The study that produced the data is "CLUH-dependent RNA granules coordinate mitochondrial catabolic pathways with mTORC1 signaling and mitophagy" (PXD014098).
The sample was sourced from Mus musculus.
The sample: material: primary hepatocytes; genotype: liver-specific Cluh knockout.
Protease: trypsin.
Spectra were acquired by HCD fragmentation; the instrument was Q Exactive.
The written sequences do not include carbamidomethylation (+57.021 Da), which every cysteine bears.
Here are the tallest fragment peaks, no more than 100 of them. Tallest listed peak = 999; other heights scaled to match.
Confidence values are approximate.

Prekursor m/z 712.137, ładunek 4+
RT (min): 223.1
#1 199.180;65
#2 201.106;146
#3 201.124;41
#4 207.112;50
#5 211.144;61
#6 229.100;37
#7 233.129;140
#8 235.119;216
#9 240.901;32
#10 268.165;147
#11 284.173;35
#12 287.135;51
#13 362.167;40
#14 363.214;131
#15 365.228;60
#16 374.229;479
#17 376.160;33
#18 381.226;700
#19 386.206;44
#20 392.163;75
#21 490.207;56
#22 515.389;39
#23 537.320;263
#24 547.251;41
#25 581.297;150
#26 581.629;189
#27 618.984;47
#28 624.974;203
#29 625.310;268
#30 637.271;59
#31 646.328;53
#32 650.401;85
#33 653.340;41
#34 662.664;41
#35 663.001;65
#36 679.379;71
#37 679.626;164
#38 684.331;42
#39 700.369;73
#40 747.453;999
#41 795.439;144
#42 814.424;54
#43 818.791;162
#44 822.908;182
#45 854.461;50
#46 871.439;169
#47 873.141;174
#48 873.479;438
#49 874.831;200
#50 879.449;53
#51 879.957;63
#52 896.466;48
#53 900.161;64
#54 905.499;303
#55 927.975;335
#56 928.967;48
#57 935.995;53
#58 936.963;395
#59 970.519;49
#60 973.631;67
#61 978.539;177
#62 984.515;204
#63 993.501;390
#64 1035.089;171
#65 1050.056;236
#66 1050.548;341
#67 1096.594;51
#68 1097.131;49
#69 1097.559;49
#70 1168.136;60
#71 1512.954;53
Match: MPYTNAVIHEVQRFADILPLGVPHK (confidence 99%)
Modified residues: none
Theoretical neutral mass: 2844.5109 Da
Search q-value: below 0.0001
From protein: Cytochrome P450 (Cyp2d22, Q9JKY7)
Protein positions: 356-380
Order not shown by the fragments: T4-V7, H9-A15, G21-V22, H24-K25
Annotated peaks: 284.173 y2+ +HK | 381.226 y3+ +P | 537.320 y5+ +GV | 650.401 y6+ +L | 747.453 y7+ +P | 374.229 y7++ | 973.631 y9+ +IL | 978.539 y17++ | 1035.089 y18++ +I | 818.791 y22+++ | 873.141 y23+++ +Y | 905.499 y24+++ +P | 679.379 y24++++ | 229.100 b2+ +MP | 392.163 b3+ +Y | 879.449 b15++ | 936.963 b16++ +D | 624.974 b16+++ | 993.501 b17++ +I | 662.664 b17+++ | 1050.056 b18++ +L | 700.369 b18+++ | 363.214 y3-H2O+ | 1168.136 y21-H2O++ | 201.106 a2+ | 211.144 int LP | 235.119 int PH | 268.165 int PLG | 287.135 int TNA | 386.206 int TNAV | 547.251 int PYTNA | 625.310 b16+++ isotope | 663.001 b17+++ isotope | 679.626 y24++++ isotope | 873.479 y23+++ isotope | 879.957 b15++ isotope